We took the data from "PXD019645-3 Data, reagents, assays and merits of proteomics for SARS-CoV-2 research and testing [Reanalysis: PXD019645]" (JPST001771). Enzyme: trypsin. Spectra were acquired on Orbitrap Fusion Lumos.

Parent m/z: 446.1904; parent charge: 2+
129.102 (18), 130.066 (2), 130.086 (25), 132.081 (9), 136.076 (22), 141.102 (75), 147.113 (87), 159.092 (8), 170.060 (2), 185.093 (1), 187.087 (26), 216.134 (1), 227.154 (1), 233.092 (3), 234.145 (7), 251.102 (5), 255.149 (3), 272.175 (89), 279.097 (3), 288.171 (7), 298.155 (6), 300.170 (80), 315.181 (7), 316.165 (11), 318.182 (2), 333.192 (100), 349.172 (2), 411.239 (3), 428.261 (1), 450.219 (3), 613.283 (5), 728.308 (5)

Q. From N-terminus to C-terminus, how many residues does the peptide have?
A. Residue count: 7.

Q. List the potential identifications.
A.
1. YDYTDSK, 99%

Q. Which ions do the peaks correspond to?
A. 129.102 -> y1-H2O, 130.086 -> y1-NH3, 136.076 -> Y immonium, 147.113 -> y1, 216.134 -> y2-H2O, 234.145 -> y2, 251.102 -> a2, 279.097 -> b2, 349.172 -> y3, 450.219 -> y4, 613.283 -> y5, 728.308 -> y6

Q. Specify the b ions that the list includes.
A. b2.

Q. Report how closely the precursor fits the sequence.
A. Calculation gives m/z 446.1902, hence an error of +0.5 ppm.

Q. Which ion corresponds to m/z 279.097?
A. m/z 279.097 represents b2, namely the first 2 residues (YD), charge 1+.